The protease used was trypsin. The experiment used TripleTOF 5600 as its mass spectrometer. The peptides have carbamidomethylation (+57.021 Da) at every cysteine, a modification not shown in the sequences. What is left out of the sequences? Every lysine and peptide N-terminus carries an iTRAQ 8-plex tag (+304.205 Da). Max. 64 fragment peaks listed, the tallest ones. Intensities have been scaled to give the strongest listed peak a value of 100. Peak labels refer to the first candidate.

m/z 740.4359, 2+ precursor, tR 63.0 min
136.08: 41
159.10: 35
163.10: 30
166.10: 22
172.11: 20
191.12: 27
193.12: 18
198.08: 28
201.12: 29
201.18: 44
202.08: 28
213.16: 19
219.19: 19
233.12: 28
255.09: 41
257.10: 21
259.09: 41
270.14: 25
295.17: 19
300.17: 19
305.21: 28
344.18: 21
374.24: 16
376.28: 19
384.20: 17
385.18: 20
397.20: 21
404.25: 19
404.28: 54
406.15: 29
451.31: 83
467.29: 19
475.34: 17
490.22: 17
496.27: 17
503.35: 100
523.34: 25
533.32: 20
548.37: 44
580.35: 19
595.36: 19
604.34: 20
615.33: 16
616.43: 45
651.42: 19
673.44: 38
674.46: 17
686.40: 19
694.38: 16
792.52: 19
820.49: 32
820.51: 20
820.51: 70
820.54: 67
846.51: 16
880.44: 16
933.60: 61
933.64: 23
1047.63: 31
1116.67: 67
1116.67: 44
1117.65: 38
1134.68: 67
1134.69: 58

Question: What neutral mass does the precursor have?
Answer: The neutral mass is 1478.857 Da, from (m/z − 1.00728) × 2.

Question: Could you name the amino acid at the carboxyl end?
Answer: D = aspartate.

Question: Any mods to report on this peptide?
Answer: No.

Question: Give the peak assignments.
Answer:
  233.12 y2
  305.21 whole tag
  376.28 a1
  404.28 b1
  475.34 a2
  503.35 b2
  616.43 b3
  673.44 b4
  792.52 a5
  820.51 b5
  933.60 b6
  1047.63 b7
  1116.67 b8-18
  1117.65 b8-17
  1134.69 b8

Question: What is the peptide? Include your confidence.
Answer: VVLGFLNSLVD, probability 0.99

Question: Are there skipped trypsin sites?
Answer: Zero.

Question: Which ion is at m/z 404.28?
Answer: The ion b1 accounts for m/z 404.28: the first residue (V), charge 1+.